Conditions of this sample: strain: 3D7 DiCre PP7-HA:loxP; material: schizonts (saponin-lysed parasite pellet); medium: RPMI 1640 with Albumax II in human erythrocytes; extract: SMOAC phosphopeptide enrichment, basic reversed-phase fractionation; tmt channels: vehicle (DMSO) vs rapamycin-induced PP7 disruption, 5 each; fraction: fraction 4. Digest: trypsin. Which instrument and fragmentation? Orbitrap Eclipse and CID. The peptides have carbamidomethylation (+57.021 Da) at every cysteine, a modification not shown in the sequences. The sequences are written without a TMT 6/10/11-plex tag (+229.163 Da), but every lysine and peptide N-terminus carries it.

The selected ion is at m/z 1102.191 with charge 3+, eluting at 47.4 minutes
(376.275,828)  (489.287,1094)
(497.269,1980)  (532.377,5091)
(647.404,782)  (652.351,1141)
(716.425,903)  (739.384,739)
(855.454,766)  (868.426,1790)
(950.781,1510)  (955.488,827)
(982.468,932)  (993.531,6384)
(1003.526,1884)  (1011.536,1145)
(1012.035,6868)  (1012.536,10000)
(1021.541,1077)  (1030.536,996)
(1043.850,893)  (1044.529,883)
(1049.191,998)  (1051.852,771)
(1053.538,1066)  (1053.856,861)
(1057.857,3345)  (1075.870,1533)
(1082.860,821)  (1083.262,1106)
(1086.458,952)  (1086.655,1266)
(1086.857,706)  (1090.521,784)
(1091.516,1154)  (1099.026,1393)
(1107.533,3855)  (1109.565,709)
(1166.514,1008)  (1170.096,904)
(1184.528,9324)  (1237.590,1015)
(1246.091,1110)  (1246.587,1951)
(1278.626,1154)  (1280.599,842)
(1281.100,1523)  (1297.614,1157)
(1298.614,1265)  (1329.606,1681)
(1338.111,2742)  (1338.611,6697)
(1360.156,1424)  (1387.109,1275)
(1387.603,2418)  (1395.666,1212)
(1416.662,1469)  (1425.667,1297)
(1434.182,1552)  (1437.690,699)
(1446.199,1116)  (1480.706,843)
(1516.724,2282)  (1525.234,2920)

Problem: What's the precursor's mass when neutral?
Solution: 3303.551 Da, the result of (m/z minus 1.00728) times 3.

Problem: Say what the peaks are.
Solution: 376.275: y1 | 532.377: y2 | 647.404: y3 | 1091.516: y6 | 489.287: b3 | 652.351: b4 | 739.384: b5 | 868.426: b6 | 982.468: b7 | 1184.528: b9 | 1297.614: b10 | 1107.533: b16^2+ | 1246.091: b18^2+ | 1387.109: b20^2+ | 716.425: y4-H3PO4 | 993.531: y6-H3PO4 | 497.269: y6-H3PO4^2+ | 955.488: y12-H3PO4^2+ | 1012.035: y13-H3PO4^2+ | 1170.096: y16-H3PO4^2+ | 1166.514: b9-H2O | 1099.026: b16-NH3^2+ | 1338.111: b20-H3PO4^2+ | 1012.536: y13-H3PO4^2+ isotope | 1246.587: b18^2+ isotope | 1298.614: b10 isotope | 1338.611: b20-H3PO4^2+ isotope | 1387.603: b20^2+ isotope

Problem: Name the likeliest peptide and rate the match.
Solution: STAYSENSDISNNKEDYNS[+79.9663]DRK (99%)

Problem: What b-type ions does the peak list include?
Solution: b3, b4, b5, b6, b7, b9, b10, b16, b18 and b20.

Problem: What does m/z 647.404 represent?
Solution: Ion: y3. m/z: 647.404. Corresponds to the last 3 residues (DRK), charge 1+.

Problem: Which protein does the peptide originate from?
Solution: Dynamin N-terminal domain-containing protein (PF3D7_0821000, Q8IB44), residues 29 to 50.

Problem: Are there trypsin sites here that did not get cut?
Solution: Missed cleavages: 2; C-terminal to K14 and R21.